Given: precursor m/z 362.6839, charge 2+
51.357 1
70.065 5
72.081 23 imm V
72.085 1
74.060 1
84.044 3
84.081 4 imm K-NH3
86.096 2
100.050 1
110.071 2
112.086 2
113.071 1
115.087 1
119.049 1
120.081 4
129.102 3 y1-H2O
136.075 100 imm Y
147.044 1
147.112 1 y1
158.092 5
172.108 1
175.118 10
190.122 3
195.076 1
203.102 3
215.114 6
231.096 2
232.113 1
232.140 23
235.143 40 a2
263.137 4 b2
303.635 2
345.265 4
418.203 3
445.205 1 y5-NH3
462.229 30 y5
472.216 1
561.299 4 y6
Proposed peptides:
#1 YVNSGGK 85%
Molecular formula: C31H49N9O11
Protein: Zinc finger ZZ-type and EF-hand domain-containing protein 1 (ZZEF1, O43149)
Precursor neutral mass: 723.353 Da
Order taken from the database: N3-G6

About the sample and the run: Species listed for the study: Caenorhabditis elegans and Homo sapiens. Digestion enzyme: trypsin. Mass spectrometer: Q Exactive HF. Fragmentation method: HCD.